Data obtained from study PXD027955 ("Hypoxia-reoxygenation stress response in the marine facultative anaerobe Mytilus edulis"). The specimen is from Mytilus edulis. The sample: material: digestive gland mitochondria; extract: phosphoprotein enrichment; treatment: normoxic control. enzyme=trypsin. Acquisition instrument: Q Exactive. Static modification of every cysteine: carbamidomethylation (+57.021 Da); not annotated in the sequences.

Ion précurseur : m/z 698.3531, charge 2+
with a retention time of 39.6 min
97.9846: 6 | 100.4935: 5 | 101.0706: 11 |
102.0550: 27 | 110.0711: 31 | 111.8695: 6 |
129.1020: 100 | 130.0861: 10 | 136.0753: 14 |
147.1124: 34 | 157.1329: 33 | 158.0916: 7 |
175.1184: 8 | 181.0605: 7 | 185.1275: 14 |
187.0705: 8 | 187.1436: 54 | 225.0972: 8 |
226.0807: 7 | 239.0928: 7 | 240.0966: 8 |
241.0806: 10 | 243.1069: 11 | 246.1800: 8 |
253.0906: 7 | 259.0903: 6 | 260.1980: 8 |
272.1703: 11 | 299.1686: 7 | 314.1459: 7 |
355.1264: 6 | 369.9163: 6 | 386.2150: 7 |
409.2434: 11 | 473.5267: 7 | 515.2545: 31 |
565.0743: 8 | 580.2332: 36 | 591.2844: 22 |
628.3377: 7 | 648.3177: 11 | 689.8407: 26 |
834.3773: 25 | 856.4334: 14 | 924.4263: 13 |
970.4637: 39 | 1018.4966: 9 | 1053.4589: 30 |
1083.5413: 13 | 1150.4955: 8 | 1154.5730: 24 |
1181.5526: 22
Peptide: TLKEEQEEYVK [0.99]
Modifications: none
Precursor mass error: -0.9 ppm
Share of listed intensity explained: 45%
Bonds covered: 6 of 10
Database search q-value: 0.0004
Measured neutral mass: 1394.692 Da
Ion assignments:
97.9846: 6 none | 100.4935: 5 none | 101.0706: 11 imm. Q |
102.0550: 27 imm. E | 110.0711: 31 none | 111.8695: 6 none |
129.1020: 100 y1-18 | 130.0861: 10 y1-17 | 136.0753: 14 imm. Y |
147.1124: 34 y1 | 157.1329: 33 none | 158.0916: 7 none |
175.1184: 8 none | 181.0605: 7 none | 185.1275: 14 none |
187.0705: 8 none | 187.1436: 54 a2 | 225.0972: 8 none |
226.0807: 7 none | 239.0928: 7 none | 240.0966: 8 none |
241.0806: 10 none | 243.1069: 11 none | 246.1800: 8 y2 |
253.0906: 7 none | 259.0903: 6 none | 260.1980: 8 none |
272.1703: 11 none | 299.1686: 7 none | 314.1459: 7 none |
355.1264: 6 none | 369.9163: 6 none | 386.2150: 7 none |
409.2434: 11 y3 | 473.5267: 7 none | 515.2545: 31 none |
565.0743: 8 none | 580.2332: 36 none | 591.2844: 22 y9^2+ |
628.3377: 7 none | 648.3177: 11 none | 689.8407: 26 parent-17^2+ |
834.3773: 25 none | 856.4334: 14 none | 924.4263: 13 y7 |
970.4637: 39 none | 1018.4966: 9 none | 1053.4589: 30 y8 |
1083.5413: 13 none | 1150.4955: 8 none | 1154.5730: 24 none |
1181.5526: 22 y9